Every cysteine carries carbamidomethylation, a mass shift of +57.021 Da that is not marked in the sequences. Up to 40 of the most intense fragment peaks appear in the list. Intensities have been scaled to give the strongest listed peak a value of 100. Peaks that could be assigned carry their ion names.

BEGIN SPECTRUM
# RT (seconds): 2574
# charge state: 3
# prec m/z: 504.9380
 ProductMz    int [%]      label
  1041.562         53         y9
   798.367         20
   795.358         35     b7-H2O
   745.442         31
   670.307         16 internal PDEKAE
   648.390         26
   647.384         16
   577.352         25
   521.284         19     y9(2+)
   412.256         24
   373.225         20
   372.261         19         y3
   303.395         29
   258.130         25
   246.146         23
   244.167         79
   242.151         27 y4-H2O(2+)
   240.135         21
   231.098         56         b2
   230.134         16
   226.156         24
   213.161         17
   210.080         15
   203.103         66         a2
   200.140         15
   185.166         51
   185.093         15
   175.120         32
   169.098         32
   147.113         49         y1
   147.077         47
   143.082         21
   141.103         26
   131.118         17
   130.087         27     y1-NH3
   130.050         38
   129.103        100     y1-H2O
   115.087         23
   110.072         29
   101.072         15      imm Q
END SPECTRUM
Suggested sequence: TEIQPDEKAEPKK (very likely)
Modified residues: none; Formula: C65H109N17O24; Error: +6.0 ppm; Bond coverage: 4 of 12; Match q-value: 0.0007; Organism: Drosophila melanogaster; Neutral mass: 1511.792 Da; Stretches of unproven order: T1-E2, I3-Q4, P5-E10, P11-K12

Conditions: This one is from Drosophila melanogaster. Enzymatic digestion was performed using trypsin. Fragment ions were generated by HCD.